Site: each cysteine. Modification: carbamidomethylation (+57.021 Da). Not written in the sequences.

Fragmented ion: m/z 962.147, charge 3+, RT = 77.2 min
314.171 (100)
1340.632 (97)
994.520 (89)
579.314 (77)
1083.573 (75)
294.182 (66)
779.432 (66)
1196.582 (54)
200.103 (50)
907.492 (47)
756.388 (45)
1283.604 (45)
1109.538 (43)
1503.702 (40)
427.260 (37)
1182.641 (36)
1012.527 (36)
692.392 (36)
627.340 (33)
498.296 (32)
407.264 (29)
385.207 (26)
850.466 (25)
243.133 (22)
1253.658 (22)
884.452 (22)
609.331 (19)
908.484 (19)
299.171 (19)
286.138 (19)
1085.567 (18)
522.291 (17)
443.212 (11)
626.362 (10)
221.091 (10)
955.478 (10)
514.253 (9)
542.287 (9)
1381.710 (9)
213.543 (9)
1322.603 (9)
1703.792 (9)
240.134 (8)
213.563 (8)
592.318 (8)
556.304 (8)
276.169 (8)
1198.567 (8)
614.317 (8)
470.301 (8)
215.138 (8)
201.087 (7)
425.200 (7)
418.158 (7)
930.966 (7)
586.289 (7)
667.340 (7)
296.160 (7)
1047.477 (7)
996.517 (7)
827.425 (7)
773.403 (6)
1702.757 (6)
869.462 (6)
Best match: ALELAEEKQAVAQYGSSDSGASLGDIFK
Assignment confidence: 0.99
Calculated mass: 2883.4138 Da | Matched intensity: 84% | Backbone bonds with an ion: 23 of 27 | Source protein: 30S ribosomal protein S1 (rpsA, N0B8L6)
What each peak is:
314.171 (100) [b3+]
1340.632 (97) [y14+]
994.520 (89) [y10+]
579.314 (77) [y5+]
1083.573 (75) [b10+]
294.182 (66) [y2+]
779.432 (66) [y7+]
1196.582 (54) [y12+]
200.103 (50) [internal-QA]
907.492 (47) [y9+]
756.388 (45) [b7+]
1283.604 (45) [y13+]
1109.538 (43) [y11+]
1503.702 (40) [y15+]
427.260 (37) [b4+]
1182.641 (36) [b11+]
1012.527 (36) [b9+]
692.392 (36) [y6+]
627.340 (33) [b6+]
498.296 (32) [b5+]
407.264 (29) [y3+]
385.207 (26) [unassigned]
850.466 (25) [y8+]
243.133 (22) [internal-LE]
1253.658 (22) [b12+]
884.452 (22) [unassigned]
609.331 (19) [b6-H2O+]
908.484 (19) [unassigned]
299.171 (19) [internal-QAV]
286.138 (19) [internal-LGD]
1085.567 (18) [unassigned]
522.291 (17) [y4+]
443.212 (11) [internal-ELAE]
626.362 (10) [unassigned]
221.091 (10) [internal-YG]
955.478 (10) [unassigned]
514.253 (9) [unassigned]
542.287 (9) [b10++]
1381.710 (9) [b13+]
213.543 (9) [unassigned]
1322.603 (9) [y14-H2O+]
1703.792 (9) [unassigned]
240.134 (8) [unassigned]
213.563 (8) [unassigned]
592.318 (8) [unassigned]
556.304 (8) [unassigned]
276.169 (8) [y2-H2O+]
1198.567 (8) [unassigned]
614.317 (8) [unassigned]
470.301 (8) [a5+]
215.138 (8) [internal-LE-CO]
201.087 (7) [internal-AE]
425.200 (7) [unassigned]
418.158 (7) [unassigned]
930.966 (7) [unassigned]
586.289 (7) [unassigned]
667.340 (7) [unassigned]
296.160 (7) [b3-H2O+]
1047.477 (7) [unassigned]
996.517 (7) [unassigned]
827.425 (7) [unassigned]
773.403 (6) [unassigned]
1702.757 (6) [unassigned]
869.462 (6) [unassigned]

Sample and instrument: Taxon: Hyphomicrobium sp. MC8b. Recorded for this sample: strain: MC8b; material: cells; medium: mineral minimal medium; time: exponential phase; genome: PRJEB40967. The protein sample was treated with trypsin for digestion. Analysis was carried out on Q Exactive HF.